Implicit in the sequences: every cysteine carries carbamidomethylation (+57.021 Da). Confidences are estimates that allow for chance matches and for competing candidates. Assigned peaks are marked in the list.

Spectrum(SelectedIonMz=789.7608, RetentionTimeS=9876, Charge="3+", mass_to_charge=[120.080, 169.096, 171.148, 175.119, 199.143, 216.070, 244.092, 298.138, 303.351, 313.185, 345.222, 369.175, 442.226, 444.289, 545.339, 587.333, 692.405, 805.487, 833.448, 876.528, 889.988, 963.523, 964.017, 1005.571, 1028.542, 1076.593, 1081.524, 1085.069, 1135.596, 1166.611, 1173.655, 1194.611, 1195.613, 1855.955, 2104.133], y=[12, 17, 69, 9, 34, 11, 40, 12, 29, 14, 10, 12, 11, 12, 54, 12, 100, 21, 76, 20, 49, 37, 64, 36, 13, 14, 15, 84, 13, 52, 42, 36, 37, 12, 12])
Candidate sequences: no peptide assigned
Observed mass: 2366.261 Da

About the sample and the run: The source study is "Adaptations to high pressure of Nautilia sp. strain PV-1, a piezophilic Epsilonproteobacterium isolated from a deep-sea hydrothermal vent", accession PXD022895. The sample was sourced from Nautilia sp. PV-1. Experimental condition: strain: PV-1; material: cells; genome: NZ_CP026530. Proteins were cut into peptides with trypsin. The mass spectrometer was Q Exactive HF.